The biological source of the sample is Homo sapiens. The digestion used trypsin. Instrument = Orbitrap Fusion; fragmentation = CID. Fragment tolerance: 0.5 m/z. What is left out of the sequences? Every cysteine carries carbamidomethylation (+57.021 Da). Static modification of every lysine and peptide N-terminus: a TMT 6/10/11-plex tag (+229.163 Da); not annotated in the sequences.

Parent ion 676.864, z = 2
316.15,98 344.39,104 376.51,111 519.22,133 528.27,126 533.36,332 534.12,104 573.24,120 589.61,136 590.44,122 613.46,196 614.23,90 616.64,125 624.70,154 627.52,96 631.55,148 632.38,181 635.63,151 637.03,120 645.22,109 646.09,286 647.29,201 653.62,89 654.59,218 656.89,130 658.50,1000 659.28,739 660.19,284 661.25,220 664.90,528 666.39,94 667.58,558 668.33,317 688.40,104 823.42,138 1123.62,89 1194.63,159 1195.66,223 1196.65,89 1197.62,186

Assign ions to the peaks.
[(667.58, "precursor-H2O²⁺"), (533.36, "b10²⁺"), (823.42, "b7"), (528.27, "b4"), (344.39, "b2"), (688.40, "y7"), (316.15, "a2")]

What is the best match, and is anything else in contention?
GGPSHSAGANLR
Estimated probability: 0.99

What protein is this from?
tRNA endonuclease ANKZF1 (ANKZF1, Q9H8Y5), residues 253 to 264.

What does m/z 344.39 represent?
m/z 344.39 = b2; the first 2 residues (GG), charge 1+.